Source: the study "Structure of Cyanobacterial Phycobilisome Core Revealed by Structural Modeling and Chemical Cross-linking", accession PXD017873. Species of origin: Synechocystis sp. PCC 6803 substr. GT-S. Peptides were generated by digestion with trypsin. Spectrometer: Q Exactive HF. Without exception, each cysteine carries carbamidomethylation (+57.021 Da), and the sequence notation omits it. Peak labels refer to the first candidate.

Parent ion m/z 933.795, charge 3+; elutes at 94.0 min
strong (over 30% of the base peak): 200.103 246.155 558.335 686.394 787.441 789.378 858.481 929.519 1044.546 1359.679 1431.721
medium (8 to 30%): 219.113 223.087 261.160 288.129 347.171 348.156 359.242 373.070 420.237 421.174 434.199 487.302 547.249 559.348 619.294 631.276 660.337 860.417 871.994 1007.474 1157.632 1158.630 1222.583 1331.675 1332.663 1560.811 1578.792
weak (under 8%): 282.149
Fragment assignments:
m/z 246.155: y2
m/z 359.242: y3
m/z 487.302: y4
m/z 558.335: y5
m/z 686.394: y6
m/z 787.441: y7
m/z 858.481: y8
m/z 929.519: y9
m/z 1044.546: y10
m/z 1157.632: y11
m/z 1359.679: y13
m/z 200.103: b2
m/z 347.171: b3
m/z 547.249: b5
m/z 660.337: b6
m/z 789.378: b7
m/z 860.417: b8
m/z 1007.474: b9
m/z 1222.583: b11
m/z 219.113: int. FA
m/z 348.156: int. FAE
m/z 421.174: int. FASD
m/z 1158.630: y11 13C
Best candidate: AQFAELEAFSQFASDLDAATQAQLAR
Chance of being right: 99%
Other candidates: none
Modified residues: none | Calculated monoisotopic mass: 2798.3511 Da | Explained intensity: 79% | Measured neutral mass: 2798.363 Da | Peptide ends: one end was not made by the enzyme